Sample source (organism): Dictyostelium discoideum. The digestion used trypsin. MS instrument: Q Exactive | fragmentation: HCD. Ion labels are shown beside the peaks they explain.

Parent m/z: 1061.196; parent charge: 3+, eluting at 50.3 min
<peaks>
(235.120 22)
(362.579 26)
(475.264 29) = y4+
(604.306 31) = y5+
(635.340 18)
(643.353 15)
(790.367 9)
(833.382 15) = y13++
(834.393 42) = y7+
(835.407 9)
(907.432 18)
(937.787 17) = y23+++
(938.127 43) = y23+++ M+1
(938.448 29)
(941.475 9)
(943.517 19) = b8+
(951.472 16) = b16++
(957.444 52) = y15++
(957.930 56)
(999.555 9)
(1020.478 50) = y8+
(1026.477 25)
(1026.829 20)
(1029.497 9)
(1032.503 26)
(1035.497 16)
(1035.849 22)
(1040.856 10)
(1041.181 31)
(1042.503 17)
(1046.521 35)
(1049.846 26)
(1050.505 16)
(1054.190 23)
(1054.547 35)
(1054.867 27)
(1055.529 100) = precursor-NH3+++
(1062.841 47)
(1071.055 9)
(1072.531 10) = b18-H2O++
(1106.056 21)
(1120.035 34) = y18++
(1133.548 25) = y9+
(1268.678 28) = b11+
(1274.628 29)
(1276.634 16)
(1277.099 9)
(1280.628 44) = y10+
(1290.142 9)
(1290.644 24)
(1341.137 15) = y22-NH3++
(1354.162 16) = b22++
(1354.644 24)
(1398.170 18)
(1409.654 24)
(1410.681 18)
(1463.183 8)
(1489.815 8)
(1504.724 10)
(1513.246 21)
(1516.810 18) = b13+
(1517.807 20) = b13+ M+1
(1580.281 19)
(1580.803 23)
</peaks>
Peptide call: IKELESSRPVETFPHEFLWTEEVNSR, carrying a sodium ion in place of a proton (+21.982 Da) at an undetermined site, possible, 40%
Measured neutral mass: 3180.566 Da